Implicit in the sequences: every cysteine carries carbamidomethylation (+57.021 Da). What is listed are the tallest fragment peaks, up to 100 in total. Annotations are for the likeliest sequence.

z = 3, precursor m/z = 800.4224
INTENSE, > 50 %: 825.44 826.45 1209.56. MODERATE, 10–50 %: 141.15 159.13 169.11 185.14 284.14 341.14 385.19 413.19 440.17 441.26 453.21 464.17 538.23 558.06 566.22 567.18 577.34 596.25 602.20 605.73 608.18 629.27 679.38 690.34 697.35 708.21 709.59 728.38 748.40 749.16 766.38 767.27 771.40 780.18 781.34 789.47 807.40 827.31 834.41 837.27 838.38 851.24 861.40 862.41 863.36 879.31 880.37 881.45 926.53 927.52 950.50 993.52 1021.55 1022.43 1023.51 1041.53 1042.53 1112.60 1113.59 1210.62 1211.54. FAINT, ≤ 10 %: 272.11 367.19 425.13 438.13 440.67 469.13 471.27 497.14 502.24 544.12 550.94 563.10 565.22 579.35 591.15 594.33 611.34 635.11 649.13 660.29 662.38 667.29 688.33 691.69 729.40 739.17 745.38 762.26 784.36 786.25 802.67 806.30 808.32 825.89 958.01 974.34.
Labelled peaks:
m/z 185.14: b(2)
m/z 272.11: b(3)
m/z 502.24: y(4)
m/z 728.38: y(6)
m/z 729.40: y(6) M+1
m/z 762.26: b(7)-H2O
m/z 807.40: y(7)-H2O
m/z 825.44: y(7)
m/z 861.40: b(8)-H2O
m/z 862.41: b(8)-H2O M+1
m/z 879.31: b(8)
m/z 880.37: b(8) M+1
m/z 926.53: y(8)
m/z 927.52: y(8) M+1
m/z 1023.51: y(9)-H2O
m/z 1041.53: y(9)
m/z 1112.60: y(10)
m/z 1113.59: y(10) M+1
m/z 1209.56: y(11)
m/z 1210.62: y(11) M+1
Possible peptides: {"LASYGCQVIVVPADTPPEEILK": "99%"}
Elemental formula: C108H175N25O34S; Calculated monoisotopic mass: 2398.2454 Da; Protein match: Carbamoyl phosphate synthase small chain (carA, Q112P0); Protein positions: 211-232; Precursor neutral mass: 2398.245 Da

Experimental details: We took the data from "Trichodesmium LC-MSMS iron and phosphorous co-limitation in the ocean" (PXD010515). Biological source: Trichodesmium erythraeum IMS101. Digestion protease: trypsin. Instrument for these spectra: Orbitrap Fusion. Fragment m/z values are accurate only to about 0.5.